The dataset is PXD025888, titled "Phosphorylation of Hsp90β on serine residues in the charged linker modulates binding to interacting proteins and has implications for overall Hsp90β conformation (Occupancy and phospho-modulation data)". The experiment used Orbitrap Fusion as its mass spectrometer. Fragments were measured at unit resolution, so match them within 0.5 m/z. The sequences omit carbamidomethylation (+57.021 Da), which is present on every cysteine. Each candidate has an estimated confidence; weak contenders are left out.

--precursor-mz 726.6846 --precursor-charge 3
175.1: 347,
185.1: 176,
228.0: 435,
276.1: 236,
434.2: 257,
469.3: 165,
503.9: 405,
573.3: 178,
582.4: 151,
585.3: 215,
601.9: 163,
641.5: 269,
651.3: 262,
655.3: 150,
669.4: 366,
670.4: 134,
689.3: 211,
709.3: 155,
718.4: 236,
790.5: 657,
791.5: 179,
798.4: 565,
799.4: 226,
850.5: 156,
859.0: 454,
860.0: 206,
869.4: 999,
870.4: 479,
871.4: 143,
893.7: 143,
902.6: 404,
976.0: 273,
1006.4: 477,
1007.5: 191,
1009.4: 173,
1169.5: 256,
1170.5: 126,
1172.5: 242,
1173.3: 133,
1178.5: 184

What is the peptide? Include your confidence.
LNFSHGSHEYHAESIANVR[Label:13C(6)15N(4)]
Chance of being right: 0.99
Also possible: none

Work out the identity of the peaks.
- 185.1: y_1
- 469.3: y_4
- 582.4: y_5
- 669.4: y_6
- 798.4: y_7
- 869.4: y_8
- 1006.4: y_9
- 503.9: y_9++
- 1169.5: y_10
- 585.3: y_10++
- 718.4: y_12++
- 790.5: y_14++
- 859.0: y_15++
- 573.3: y_15+++
- 902.6: y_16++
- 601.9: y_16+++
- 976.0: y_17++
- 689.3: y_18+++
- 228.0: b_2
- 1009.4: b_9
- 1172.5: b_10
- 655.3: b_11++
- 709.3: y_12-H2O++
- 434.2: a_4
- 651.3: y_17+++ or y_6-H2O
- 670.4: y_6 isotope
- 799.4: y_7 isotope
- 870.4: y_8 isotope
- 1007.5: y_9 isotope
- 1170.5: y_10 isotope
- 1173.3: b_10 isotope

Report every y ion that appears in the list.
y1, y4, y5, y6, y7, y8, y9, y10, y12, y14, y15, y16, y17 and y18.

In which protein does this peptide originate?
Pyruvate kinase PKLR (PKLR, P30613), residues 117 to 135.

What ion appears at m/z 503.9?
Peak m/z 503.9 -> y_9++: the last 9 residues (HAESIANVR), charge 2+.

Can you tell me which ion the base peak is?
What appears at m/z 869.4 is y_8, namely the last 8 residues (AESIANVR), charge 1+.